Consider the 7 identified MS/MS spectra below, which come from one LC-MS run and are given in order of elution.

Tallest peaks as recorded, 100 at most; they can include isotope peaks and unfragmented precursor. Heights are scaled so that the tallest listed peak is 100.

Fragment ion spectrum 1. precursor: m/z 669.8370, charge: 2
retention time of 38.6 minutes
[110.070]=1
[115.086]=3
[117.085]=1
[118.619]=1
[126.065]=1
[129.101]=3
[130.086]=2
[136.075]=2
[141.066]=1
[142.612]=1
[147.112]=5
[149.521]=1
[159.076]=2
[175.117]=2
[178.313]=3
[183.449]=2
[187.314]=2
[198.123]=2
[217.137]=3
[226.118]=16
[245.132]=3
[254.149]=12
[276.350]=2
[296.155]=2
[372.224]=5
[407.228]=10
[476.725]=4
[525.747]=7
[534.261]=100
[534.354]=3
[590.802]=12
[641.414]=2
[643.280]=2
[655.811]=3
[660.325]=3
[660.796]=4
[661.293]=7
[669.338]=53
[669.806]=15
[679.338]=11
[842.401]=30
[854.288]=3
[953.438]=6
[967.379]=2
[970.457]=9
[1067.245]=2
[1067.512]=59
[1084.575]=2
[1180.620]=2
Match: ASLPQYGSQPYK
Certainty: near certain, 99%
PTMs: none | Calculated monoisotopic mass: 1337.6616 Da | Share of listed intensity explained: 70%
Fragment annotation: 534.261 [y9++] | 1067.512 [y9] | 842.401 [y7] | 226.118 [int PQ] | 590.802 [y10++] | 254.149 [b3-H2O] | 679.338 [y6] | 407.228 [y3] | 970.457 [y8] | 661.293 [int PQYGSQ] | 525.747 [y9-NH3++] | 953.438 [y8-NH3] | 147.112 [y1] | 476.725 [y8-H2O++] | 129.101 [y1-H2O] | 660.325 [b6] | 136.075 [Y immonium] | 159.076 [b2] | 198.123 [int PQ-CO] | 130.086 [y1-NH3] | 141.066 [b2-H2O]

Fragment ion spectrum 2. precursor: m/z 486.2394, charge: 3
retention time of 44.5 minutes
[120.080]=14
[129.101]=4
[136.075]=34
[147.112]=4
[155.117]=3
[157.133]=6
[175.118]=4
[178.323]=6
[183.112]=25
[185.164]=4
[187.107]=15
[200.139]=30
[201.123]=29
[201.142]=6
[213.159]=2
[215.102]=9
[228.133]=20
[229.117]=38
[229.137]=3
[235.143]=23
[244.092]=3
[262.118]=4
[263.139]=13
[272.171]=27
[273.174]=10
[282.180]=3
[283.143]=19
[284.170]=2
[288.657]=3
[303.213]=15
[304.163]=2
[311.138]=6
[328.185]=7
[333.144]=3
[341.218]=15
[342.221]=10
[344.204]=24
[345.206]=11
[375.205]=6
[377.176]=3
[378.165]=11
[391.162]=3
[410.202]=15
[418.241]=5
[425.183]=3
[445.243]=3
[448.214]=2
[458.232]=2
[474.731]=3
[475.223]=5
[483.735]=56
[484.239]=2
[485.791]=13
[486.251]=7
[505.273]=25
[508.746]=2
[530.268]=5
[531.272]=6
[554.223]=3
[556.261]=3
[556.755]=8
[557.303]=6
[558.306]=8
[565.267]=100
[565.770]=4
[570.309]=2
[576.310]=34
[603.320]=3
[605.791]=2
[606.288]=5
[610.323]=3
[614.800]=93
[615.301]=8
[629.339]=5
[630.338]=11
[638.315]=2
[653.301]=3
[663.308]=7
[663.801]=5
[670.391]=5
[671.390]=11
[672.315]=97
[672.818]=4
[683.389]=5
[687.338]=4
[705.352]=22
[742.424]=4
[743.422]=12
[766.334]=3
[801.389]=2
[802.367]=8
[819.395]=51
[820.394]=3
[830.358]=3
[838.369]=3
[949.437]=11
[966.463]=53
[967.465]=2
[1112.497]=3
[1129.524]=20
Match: LDVYFNEASDRK
Certainty: near certain, 99%
PTMs: none | Calculated monoisotopic mass: 1455.6994 Da | Share of listed intensity explained: 72%
Fragment annotation: 565.267 [y9++] | 672.315 [y11++] | 614.800 [y10++] | 483.735 [y8++] | 966.463 [y8] | 819.395 [y7] | 229.117 [b2] | 576.310 [y5] | 136.075 [Y immonium] | 201.123 [a2] | 505.273 [y4] | 235.143 [int VY-CO] | 705.352 [y6] | 1129.524 [y9] | 283.143 [int YF-CO] | 187.107 [int DV-CO] | 410.202 [y7++] | 303.213 [y2] | 120.080 [F immonium] | 263.139 [int VY] | 378.165 [int DVY] | 949.437 [y8-NH3] | 215.102 [int DV] | 615.301 [y10++ 13C] | 802.367 [y7-NH3] | 556.755 [y9-NH3++] | 328.185 [b3] | 663.308 [y11-H2O++] | 311.138 [int YF] | 663.801 [y11-NH3++] | 475.223 [y8-NH3++] | 606.288 [y10-NH3++] | 418.241 [y3] | 687.338 [y6-H2O] | 565.770 [y9++ 13C] | 262.118 [int FN] | 672.818 [y11++ 13C] | 129.101 [y1-H2O] | 147.112 [y1] | 425.183 [int YFN] | 556.261 [y9-H2O++] | 474.731 [y8-H2O++] | 391.162 [int FNE] | 554.223 [int YFNE] | 244.092 [int NE] | 820.394 [y7 13C] | 1112.497 [y9-NH3] | 288.657 [y5++] | 610.323 [a5] | 801.389 [y7-H2O] | 605.791 [y10-H2O++] | 967.465 [y8 13C] | 484.239 [y8++ 13C] | 638.315 [b5]

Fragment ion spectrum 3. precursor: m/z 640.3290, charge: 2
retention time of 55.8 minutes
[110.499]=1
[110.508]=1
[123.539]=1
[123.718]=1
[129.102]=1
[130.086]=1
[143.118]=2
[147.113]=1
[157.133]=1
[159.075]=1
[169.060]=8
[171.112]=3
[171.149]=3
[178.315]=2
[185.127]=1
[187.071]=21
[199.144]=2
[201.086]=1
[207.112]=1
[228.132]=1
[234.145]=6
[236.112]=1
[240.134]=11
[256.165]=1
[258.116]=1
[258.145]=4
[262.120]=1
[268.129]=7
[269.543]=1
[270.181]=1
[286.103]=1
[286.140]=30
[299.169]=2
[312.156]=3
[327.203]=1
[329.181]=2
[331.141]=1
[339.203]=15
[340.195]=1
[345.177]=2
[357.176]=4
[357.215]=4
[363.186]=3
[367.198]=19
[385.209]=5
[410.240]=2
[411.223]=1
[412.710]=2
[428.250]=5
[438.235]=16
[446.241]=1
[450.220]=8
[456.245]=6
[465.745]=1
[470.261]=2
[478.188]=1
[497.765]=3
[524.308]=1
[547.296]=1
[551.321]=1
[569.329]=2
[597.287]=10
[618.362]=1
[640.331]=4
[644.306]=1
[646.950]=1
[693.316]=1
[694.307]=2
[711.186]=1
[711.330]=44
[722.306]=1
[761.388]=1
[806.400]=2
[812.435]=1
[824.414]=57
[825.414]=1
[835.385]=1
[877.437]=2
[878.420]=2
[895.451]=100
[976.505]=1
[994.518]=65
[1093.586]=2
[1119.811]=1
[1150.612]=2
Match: EGVVAINFSESK
Certainty: near certain, 99%
PTMs: none | Calculated monoisotopic mass: 1278.6456 Da | Share of listed intensity explained: 88%
Fragment annotation: 895.451 [y8] | 994.518 [y9] | 824.414 [y7] | 711.330 [y6] | 286.140 [b3] | 187.071 [b2] | 367.198 [b4-H2O] | 438.235 [b5-H2O] | 597.287 [y5] | 450.220 [y4] | 169.060 [b2-H2O] | 268.129 [b3-H2O] | 456.245 [b5] | 234.145 [y2] | 428.250 [a5] | 385.209 [b4] | 357.215 [a4] | 258.145 [a3] | 640.331 [precursor++] | 497.765 [y9++] | 171.149 [int VV-CO] | 171.112 [int VA] | 363.186 [y3] | 345.177 [y3-H2O] | 199.144 [int VV] | 1093.586 [y10] | 694.307 [y6-NH3] | 877.437 [y8-H2O] | 412.710 [y7++] | 1150.612 [y11] | 806.400 [y7-H2O] | 569.329 [b6] | 299.169 [int AIN] | 878.420 [y8-NH3] | 143.118 [int VA-CO] | 129.102 [y1-H2O] | 256.165 [int GVV] | 147.113 [y1] | 159.075 [a2] | 327.203 [int GVVA] | 551.321 [b6-H2O] | 693.316 [y6-H2O] | 976.505 [y9-H2O] | 547.296 [y10++] | 157.133 [int AI-CO] | 446.241 [int AINF] | 825.414 [y7 13C] | 228.132 [int IN] | 812.435 [b8-H2O] | 262.120 [int NF] | 270.181 [int VVA] | 185.127 [int AI] | 130.086 [y1-NH3]

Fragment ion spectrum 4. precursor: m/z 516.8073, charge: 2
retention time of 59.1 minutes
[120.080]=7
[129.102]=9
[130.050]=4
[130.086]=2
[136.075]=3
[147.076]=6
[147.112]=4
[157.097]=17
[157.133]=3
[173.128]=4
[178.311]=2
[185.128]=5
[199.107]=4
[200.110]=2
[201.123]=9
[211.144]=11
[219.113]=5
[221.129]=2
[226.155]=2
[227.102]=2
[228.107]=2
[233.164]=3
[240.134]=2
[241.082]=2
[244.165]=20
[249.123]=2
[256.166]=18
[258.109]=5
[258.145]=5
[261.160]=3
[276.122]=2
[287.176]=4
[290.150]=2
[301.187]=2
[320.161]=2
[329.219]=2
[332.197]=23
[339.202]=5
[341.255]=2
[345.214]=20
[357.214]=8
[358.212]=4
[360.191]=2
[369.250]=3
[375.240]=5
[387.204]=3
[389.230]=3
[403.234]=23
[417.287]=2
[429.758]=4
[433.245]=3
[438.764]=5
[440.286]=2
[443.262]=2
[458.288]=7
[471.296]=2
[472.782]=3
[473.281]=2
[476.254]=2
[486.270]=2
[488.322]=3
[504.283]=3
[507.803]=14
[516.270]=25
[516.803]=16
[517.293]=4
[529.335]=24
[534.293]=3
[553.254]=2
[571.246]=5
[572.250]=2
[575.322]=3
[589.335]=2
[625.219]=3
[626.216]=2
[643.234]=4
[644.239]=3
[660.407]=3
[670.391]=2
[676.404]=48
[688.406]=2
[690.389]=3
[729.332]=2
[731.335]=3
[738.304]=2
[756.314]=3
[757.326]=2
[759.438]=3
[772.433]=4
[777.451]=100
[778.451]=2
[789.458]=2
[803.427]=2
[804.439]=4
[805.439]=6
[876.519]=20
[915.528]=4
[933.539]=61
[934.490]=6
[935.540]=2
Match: VGVTFAITPK
Certainty: near certain, 99%
PTMs: none | Calculated monoisotopic mass: 1031.6015 Da | Share of listed intensity explained: 68%
Fragment annotation: 777.451 [y7] | 933.539 [y9] | 676.404 [y6] | 529.335 [y5] | 332.197 [int FAI] | 244.165 [y2] | 345.214 [y3] | 876.519 [y8] | 256.166 [b3] | 157.097 [b2] | 507.803 [precursor-H2O++] | 201.123 [int VT] | 129.102 [a2] | 357.214 [b4] | 120.080 [F immonium] | 339.202 [b4-H2O] | 258.145 [int GVT] | 185.128 [int AI] | 219.113 [int FA] | 438.764 [y8++] | 173.128 [int VT-CO] | 429.758 [y8-H2O++] | 147.112 [y1] | 199.107 [int TP] | 915.528 [y9-H2O] | 759.438 [y7-H2O] | 660.407 [a7] | 389.230 [y7++] | 504.283 [b5] | 575.322 [b6] | 157.133 [int AI-CO] | 433.245 [int TFAI] | 221.129 [int TF-CO] | 240.134 [int GVT-H2O] | 320.161 [int TFA] | 778.451 [y7 13C] | 688.406 [b7] | 249.123 [int TF] | 226.155 [y2-H2O] | 440.286 [y4-H2O] | 329.219 [a4] | 789.458 [b8] | 130.086 [y1-NH3] | 486.270 [b5-H2O] | 670.391 [b7-H2O]

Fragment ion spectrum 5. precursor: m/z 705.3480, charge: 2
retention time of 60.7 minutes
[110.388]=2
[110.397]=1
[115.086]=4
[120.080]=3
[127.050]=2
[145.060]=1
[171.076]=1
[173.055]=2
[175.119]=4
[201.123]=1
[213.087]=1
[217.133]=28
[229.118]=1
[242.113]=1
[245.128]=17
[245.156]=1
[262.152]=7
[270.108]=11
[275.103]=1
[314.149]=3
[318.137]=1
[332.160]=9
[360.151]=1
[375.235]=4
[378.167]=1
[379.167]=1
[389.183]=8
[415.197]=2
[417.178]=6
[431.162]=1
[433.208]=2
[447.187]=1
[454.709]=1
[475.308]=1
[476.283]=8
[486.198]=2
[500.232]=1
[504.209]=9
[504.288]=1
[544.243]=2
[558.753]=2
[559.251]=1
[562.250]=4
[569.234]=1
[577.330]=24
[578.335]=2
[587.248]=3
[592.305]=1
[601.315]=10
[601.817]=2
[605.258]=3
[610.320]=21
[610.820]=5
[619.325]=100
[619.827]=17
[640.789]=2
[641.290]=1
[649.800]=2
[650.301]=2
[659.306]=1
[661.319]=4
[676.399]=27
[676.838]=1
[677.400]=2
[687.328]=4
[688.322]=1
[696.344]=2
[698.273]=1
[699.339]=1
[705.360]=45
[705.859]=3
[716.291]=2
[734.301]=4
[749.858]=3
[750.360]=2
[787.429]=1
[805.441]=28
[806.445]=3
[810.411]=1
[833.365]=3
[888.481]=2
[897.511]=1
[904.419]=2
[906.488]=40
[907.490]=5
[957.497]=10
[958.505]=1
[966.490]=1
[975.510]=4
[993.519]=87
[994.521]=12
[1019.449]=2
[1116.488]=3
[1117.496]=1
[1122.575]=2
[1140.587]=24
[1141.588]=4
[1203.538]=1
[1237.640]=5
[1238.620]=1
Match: GDPFSTEVTTLSR
Certainty: near certain, 99%
PTMs: none | Calculated monoisotopic mass: 1408.6834 Da | Share of listed intensity explained: 81%
Fragment annotation: 619.325 [y11++] | 993.519 [y9] | 906.488 [y8] | 805.441 [y7] | 217.133 [int PF-CO] | 676.399 [y6] | 1140.587 [y10] | 577.330 [y5] | 610.320 [y11-H2O++] | 619.827 [y11++ 13C] | 245.128 [int PF] | 994.521 [y9 13C] | 270.108 [b3] | 504.209 [b5] | 332.160 [int PFS] | 389.183 [a4] | 476.283 [y4] | 262.152 [y2] | 417.178 [b4] | 1237.640 [y11] | 907.490 [y8 13C] | 610.820 [y11-H2O++ 13C] | 734.301 [b7] | 975.510 [y9-H2O] | 375.235 [y3] | 562.250 [int PFSTE] | 1141.588 [y10 13C] | 175.119 [y1] | 661.319 [int PFSTEV] | 587.248 [b6-H2O] | 120.080 [F immonium] | 605.258 [b6] | 833.365 [b8] | 314.149 [int PFS-H2O] | 806.445 [y7 13C] | 716.291 [b7-H2O] | 486.198 [b5-H2O] | 1122.575 [y10-H2O] | 696.344 [precursor-H2O++] | 173.055 [b2] | 677.400 [y6 13C] | 578.335 [y5 13C] | 433.208 [int PFST] | 888.481 [y8-H2O] | 676.838 [y12++] | 787.429 [y7-H2O] | 447.187 [int DPFS] | 201.123 [int VT] | 213.087 [int DP] | 242.113 [a3] | 145.060 [a2] | 229.118 [int EV]

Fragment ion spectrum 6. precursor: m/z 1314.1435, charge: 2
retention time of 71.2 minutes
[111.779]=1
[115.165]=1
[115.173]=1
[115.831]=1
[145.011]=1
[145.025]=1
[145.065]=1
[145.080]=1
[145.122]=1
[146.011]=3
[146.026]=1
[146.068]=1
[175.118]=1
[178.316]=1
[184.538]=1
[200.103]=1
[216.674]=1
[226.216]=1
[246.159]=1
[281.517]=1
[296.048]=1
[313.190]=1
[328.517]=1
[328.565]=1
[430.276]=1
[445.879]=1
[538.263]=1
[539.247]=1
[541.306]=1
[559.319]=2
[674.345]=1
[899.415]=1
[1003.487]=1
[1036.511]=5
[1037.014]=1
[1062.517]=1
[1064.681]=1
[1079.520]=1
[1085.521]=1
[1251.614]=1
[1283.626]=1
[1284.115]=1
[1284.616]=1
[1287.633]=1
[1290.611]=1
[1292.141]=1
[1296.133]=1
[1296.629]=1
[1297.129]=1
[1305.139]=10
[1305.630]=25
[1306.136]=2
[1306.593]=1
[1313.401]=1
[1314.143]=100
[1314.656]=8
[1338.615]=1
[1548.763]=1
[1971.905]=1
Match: QAIQDYFGRPLSFTSNQDEAIAR
Certainty: very likely, 90%
PTMs: none | Calculated monoisotopic mass: 2626.2776 Da | Share of listed intensity explained: 88%
Fragment annotation: 1314.143 [precursor++] | 1305.630 [precursor-NH3++] | 1305.139 [precursor-H2O++] | 1036.511 [y18++] | 559.319 [y5] | 1306.136 [precursor-NH3++ 13C] | 1548.763 [y14] | 175.118 [y1] | 430.276 [y4] | 1037.014 [y18++ 13C] | 1079.520 [b9] | 1338.615 [y12] | 1003.487 [y9] | 1085.521 [y19-NH3++] | 541.306 [y5-H2O] | 899.415 [y8-NH3] | 200.103 [b2] | 246.159 [y2] | 674.345 [y6] | 538.263 [b5-H2O] | 539.247 [b5-NH3]

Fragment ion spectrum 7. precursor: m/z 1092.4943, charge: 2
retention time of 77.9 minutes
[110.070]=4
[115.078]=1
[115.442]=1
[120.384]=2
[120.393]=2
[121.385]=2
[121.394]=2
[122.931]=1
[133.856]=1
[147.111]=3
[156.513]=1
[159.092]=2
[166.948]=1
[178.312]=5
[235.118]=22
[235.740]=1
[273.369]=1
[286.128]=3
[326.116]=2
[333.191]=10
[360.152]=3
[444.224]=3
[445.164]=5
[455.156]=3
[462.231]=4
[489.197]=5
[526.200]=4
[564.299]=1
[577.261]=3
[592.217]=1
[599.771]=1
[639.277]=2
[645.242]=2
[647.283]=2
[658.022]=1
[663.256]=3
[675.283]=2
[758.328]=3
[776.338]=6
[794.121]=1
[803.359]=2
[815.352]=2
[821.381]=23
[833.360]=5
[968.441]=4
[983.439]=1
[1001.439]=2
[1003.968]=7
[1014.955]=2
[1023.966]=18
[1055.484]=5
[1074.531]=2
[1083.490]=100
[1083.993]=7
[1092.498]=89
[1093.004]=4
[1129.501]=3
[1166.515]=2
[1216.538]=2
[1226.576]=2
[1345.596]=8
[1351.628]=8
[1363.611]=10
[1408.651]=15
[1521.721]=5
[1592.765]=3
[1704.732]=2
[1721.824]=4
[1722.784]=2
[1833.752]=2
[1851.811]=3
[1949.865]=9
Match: HPC(nem)EALGPAQSFPFDEWK
Certainty: near certain, 99%
PTMs: N-ethylmaleimide on C3 | Calculated monoisotopic mass: 2182.9782 Da | Share of listed intensity explained: 90% | From protein: Elongation factor 1-gamma 1 (FGENESH: predicted gene_11.40, A0A0K3CL51)
Fragment annotation: 1083.490 [precursor-H2O++] | 1092.498 [precursor++] | 821.381 [y6] | 235.118 [b2] | 1023.966 [y17++] | 1408.651 [y12] | 333.191 [y2] | 1363.611 [b12] | 1949.865 [y16] | 1351.628 [y11] | 1345.596 [b12-H2O] | 1083.993 [precursor-H2O++ 13C] | 776.338 [b6] | 445.164 [b3-H2O] | 489.197 [int PFDE] | 1055.484 [y8] | 1521.721 [y13] | 833.360 [b7] | 968.441 [y7] | 462.231 [y3] | 1093.004 [precursor++ 13C] | 110.070 [H immonium] | 1721.824 [y15] | 577.261 [y4] | 758.328 [b6-H2O] | 444.224 [y3-H2O] | 1851.811 [b16] | 360.152 [int PFD] | 147.111 [y1] | 663.256 [b5] | 1129.501 [b10] | 455.156 [int PC(nem)E] | 1592.765 [y14] | 159.092 [W immonium] | 1833.752 [b16-H2O] | 1001.439 [b9] | 1216.538 [b11] | 815.352 [b7-H2O] | 639.277 [int PC(nem)EAL] | 1722.784 [b15] | 1704.732 [b15-H2O] | 1014.955 [y17-H2O++] | 645.242 [b5-H2O] | 326.116 [int PC(nem)] | 803.359 [y6-H2O] | 1166.515 [y9-NH3] | 599.771 [b11-H2O++] | 983.439 [b9-H2O] | 592.217 [b4]

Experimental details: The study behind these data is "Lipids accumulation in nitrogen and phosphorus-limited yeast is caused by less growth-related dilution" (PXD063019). Species in the dataset: Yarrowia lipolytica and Rhodotorula toruloides. The protein sample was treated with trypsin for digestion. Fragmentation used: HCD.